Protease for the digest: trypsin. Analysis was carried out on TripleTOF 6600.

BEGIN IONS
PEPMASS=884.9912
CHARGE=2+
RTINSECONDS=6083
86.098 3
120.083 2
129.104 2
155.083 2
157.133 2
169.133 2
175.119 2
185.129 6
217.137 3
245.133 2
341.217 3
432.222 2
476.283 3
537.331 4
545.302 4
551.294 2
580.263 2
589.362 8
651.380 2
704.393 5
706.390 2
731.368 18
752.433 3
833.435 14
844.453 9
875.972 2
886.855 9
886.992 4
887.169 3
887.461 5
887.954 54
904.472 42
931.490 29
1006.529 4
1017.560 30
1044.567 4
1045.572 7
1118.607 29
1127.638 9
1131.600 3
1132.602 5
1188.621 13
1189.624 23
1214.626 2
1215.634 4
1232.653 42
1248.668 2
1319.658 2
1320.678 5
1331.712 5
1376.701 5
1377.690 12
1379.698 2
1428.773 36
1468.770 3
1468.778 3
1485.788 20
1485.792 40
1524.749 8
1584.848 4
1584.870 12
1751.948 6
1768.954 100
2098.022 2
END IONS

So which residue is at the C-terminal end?
Arginine, symbol R.

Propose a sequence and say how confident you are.
ALVGPVNTLAEDLSTLR - confident, 99%

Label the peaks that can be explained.
Imm-L/I (86.098), internal GP (155.083), a2 (157.133), y1 (175.119), b2 (185.129), b4 (341.217), y4 (476.283), b6 (537.331), y10-NH3²⁺ (551.294), y5 (589.362), b7 (651.380), y6 (704.393), b8 (752.433), y7 (833.435), precursor-H2O²⁺ (875.972), y8-NH3 (887.461), y8 (904.472), y9 (1017.560), y10 (1118.607), y11-H2O (1214.626), y11-NH3 (1215.634), y11 (1232.653), y12 (1331.712), y13 (1428.773), y14-NH3 (1468.770), y14 (1485.792), y15 (1584.848)

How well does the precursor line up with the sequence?
The mass error is -2.9 ppm, as the calculated m/z is 884.9938.

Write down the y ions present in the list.
y1, y4, y5, y6, y7, y8, y9, y10, y11, y12, y13, y14 and y15.

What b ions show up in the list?
b2, b4, b6, b7 and b8.

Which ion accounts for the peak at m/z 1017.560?
For m/z 1017.560, the assignment is y9: the last 9 residues (LAEDLSTLR), charge 1+.